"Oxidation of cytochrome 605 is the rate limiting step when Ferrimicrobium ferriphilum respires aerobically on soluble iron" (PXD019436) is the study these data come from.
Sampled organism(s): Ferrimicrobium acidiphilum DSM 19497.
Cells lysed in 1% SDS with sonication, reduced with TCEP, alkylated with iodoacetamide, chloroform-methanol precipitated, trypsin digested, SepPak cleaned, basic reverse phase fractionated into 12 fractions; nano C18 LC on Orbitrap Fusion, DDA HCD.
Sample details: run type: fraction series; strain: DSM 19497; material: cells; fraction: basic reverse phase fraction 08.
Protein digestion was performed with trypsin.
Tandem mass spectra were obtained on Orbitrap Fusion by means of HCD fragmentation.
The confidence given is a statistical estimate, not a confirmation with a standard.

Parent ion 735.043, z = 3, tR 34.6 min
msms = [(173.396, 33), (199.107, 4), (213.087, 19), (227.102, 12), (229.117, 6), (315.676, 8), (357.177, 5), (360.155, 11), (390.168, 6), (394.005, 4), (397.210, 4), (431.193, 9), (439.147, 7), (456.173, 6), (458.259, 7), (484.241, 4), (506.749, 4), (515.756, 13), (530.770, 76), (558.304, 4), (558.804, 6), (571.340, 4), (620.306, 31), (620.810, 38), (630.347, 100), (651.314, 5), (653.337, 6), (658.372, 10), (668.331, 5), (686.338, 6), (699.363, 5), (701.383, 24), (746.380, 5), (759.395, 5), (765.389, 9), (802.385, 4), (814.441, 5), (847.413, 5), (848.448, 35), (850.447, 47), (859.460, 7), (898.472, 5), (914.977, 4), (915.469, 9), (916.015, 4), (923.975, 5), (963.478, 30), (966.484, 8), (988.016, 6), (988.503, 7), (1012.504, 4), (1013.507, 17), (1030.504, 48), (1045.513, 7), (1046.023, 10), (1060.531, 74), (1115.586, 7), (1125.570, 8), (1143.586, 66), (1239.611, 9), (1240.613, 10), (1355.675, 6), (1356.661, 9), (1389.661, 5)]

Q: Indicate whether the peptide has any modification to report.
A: Modifications to report: none.

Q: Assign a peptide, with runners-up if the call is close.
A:
1. LDQESLKTDIPDFAPGDTLK, probability 99%

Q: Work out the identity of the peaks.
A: 213.087 = int. PD, 229.117 = b2, 315.676 = y6^2+, 357.177 = b3, 360.155 = int. PDF, 431.193 = int. PDFA, 458.259 = y4-H2O, 484.241 = int. PGDTL, 506.749 = b9-H2O^2+, 515.756 = b9^2+, 530.770 = y10^2+, 630.347 = y6, 668.331 = b6-H2O, 686.338 = b6, 701.383 = y7, 759.395 = y14^2+, 848.448 = y8, 850.447 = y16-H2O^2+, 859.460 = y16^2+, 914.977 = y17-H2O^2+, 915.469 = b8, 923.975 = y17^2+, 963.478 = y9, 1012.504 = b9-H2O, 1030.504 = b9, 1045.513 = y19^2+, 1046.023 = y19^2+ isotope, 1060.531 = y10, 1125.570 = b10-H2O, 1143.586 = b10, 1355.675 = b12

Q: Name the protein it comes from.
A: Large ribosomal subunit protein bL19 (rplS, A0A0D8FVM7), residues 7 to 26.